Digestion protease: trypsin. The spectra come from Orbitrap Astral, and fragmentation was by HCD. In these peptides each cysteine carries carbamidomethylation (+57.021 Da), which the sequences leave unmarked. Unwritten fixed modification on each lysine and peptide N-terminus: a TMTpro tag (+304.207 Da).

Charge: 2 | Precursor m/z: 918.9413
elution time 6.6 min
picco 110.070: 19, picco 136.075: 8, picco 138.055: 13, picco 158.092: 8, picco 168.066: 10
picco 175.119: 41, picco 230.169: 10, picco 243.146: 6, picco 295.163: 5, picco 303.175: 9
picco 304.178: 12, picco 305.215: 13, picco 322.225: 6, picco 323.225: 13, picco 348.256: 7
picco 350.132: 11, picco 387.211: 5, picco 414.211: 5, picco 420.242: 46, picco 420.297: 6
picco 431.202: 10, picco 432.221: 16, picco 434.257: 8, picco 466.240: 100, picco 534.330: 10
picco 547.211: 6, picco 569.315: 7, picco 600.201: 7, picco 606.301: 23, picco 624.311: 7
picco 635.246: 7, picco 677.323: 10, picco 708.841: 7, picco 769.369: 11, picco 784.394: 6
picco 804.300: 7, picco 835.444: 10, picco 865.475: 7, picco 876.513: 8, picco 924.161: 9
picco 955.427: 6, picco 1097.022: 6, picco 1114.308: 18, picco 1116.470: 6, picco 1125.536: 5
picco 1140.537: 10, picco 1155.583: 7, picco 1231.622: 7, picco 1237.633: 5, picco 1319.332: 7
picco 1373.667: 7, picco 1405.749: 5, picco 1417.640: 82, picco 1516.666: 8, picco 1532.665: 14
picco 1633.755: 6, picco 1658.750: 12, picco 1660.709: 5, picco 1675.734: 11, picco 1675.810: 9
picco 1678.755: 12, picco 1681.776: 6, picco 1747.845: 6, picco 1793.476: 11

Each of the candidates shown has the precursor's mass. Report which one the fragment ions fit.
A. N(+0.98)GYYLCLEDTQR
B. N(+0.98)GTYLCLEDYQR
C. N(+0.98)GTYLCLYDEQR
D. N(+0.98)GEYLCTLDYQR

N(+0.98)GEYLCTLDYQR, option D. The number of matched b and y ions is 4 for A, 5 for B, 5 for C and 8 for D.

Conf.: 99%
Explained peaks:
mz,ion
136.08,Imm-Y
158.09,y1-NH3
175.12,y1
303.18,y2
305.22,tag ion
350.13,int. GEY
420.24,b1
466.24,y3
606.30,b3
677.32,y5-NH3
769.37,b4
955.43,y7
1417.64,y11